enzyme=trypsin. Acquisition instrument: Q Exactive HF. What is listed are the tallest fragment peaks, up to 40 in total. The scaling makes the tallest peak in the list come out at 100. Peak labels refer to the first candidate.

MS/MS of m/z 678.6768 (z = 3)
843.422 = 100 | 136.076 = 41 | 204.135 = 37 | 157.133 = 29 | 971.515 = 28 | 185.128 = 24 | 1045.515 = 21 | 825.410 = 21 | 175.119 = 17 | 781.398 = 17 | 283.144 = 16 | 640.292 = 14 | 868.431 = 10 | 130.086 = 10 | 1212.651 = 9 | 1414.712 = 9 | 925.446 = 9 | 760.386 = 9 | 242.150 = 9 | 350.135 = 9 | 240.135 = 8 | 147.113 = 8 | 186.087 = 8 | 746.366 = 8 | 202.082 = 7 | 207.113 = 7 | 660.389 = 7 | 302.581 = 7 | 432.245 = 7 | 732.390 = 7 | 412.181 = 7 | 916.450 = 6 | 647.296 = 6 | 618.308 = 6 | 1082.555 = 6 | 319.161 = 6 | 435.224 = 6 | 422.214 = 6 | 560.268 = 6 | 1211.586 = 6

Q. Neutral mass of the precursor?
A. By the relation M = (m/z − 1.00728) × 3, M is 2033.009 Da.

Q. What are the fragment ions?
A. y1 +K = 147.113, y2 +G = 204.135, y3 +D = 319.161, y4 +L = 432.245, y6 +GE = 618.308, y7 +Q = 746.366, y8 +P = 843.422, y8++ = 422.214, y9 +K = 971.515, y11 +LQ = 1212.651, y13 +SD = 1414.712, y14++ +F = 781.398, y16++ +SS = 868.431, y17++ +N = 925.446, b2 +LA = 185.128, y1-NH3 = 130.086, y8-H2O = 825.410, y10-NH3 = 1082.555, y17-H2O++ = 916.450, a2 = 157.133, internal-AN = 186.087, internal-NS = 202.082, internal-LQ = 242.150, internal-FSD = 350.135, internal-PQGE = 412.181, internal-PQGELD = 640.292

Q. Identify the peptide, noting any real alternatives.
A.
1) LANSSFSDLQKPQGELDGK - 0.99

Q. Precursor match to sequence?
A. Theoretical m/z = 678.6761, thus error = +1.0 ppm.

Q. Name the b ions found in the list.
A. b2.

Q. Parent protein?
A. Delta-1-pyrroline-5-carboxylate synthase (KK1_020995, A0A151UBT2), residues 112 to 130.